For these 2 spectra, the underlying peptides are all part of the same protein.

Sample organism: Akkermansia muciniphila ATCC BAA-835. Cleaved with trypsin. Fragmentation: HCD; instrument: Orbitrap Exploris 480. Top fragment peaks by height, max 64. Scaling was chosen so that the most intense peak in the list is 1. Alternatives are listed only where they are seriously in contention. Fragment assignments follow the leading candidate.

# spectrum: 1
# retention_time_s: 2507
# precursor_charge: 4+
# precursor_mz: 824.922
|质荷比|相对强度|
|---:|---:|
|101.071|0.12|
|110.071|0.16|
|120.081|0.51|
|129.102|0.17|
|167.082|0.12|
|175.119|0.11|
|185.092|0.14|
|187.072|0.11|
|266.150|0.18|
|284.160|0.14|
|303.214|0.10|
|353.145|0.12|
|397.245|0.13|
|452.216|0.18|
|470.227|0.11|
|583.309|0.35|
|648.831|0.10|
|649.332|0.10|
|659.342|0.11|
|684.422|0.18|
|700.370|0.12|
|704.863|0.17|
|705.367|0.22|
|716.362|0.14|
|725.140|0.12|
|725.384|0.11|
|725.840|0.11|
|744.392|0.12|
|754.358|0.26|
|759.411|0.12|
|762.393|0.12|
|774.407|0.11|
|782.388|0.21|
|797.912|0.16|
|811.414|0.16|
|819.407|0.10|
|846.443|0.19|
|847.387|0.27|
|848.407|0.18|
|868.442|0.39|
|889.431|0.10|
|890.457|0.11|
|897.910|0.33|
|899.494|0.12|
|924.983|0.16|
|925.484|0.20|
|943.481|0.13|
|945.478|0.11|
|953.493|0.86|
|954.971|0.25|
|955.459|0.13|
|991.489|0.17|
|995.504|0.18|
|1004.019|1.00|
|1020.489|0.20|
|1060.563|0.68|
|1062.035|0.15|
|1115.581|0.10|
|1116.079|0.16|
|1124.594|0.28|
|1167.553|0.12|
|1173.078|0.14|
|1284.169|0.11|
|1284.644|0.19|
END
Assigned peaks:
y2	303.214
y6	774.407
y11(2+)	704.863
y13(2+)	811.414
y14(2+)	868.442
y15(2+)	924.983
y16(2+)	953.493
y17(2+)	1004.019
y18(2+)	1060.563
y19(2+)	1124.594
b2	187.072
b5	470.227
b6	583.309
y1-18	129.102
y17-17(2+)	995.504
y19-18(2+)	1115.581
y19-17(2+)	1116.079
b4-18	353.145
b5-18	452.216
PS-18 internal	167.082
PS internal	185.092
PSV-18 internal	266.150
PSV internal	284.160
PSVL internal	397.245
PSVLFD internal	659.342
Imm-Q	101.071
Imm-F	120.081
y11(2+)+i	705.367
y15(2+)+i	925.484
Candidate sequences:
1. ADPSVLFDGFQLTGLNNVSYREVEQVDRK - 99%

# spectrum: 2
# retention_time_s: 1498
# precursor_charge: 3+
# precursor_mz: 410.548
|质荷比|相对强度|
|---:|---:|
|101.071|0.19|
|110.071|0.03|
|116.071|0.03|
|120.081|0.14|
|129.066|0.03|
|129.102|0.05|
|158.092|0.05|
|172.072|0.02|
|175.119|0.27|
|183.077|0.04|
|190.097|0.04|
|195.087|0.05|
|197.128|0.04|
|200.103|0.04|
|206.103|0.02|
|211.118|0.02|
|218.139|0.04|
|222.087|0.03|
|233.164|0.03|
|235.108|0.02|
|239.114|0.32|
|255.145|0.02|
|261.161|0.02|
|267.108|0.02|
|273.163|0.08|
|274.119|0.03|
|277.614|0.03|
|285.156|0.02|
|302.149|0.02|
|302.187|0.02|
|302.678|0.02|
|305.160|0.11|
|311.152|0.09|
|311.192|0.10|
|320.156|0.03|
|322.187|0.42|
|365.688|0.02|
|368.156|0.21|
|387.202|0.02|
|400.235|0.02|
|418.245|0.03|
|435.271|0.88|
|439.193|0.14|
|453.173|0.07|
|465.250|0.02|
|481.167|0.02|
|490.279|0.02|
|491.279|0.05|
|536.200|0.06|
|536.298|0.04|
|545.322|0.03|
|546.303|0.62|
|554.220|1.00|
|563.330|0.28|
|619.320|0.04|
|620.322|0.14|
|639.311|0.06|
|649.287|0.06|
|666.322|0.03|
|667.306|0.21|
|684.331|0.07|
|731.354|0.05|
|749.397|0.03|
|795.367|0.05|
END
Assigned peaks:
y1	175.119
y2	322.187
y3	435.271
y3(2+)	218.139
y4	563.330
b2	239.114
b3	368.156
b4	439.193
b5	554.220
b5(2+)	277.614
b6	667.306
b7	795.367
y1-17	158.092
y2-17	305.160
y3-17	418.245
y4-18	545.322
y4-17	546.303
b6-18	649.287
a2	211.118
a6	639.311
LF-28 internal	233.164
LF internal	261.161
HE internal	267.108
HEAD internal	453.173
Imm-Q	101.071
Imm-H	110.071
Imm-F	120.081
Candidate sequences:
1. THEADLQLFR - 99%

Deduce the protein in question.
starch synthase (Amuc_1869, B2UN72).

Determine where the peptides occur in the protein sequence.
ADPSVLFDGFQLTGLNNVSYREVEQVDRK (45-73), THEADLQLFR (115-124).

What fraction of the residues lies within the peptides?
The covered part amounts to 39 of 432 residues (9%).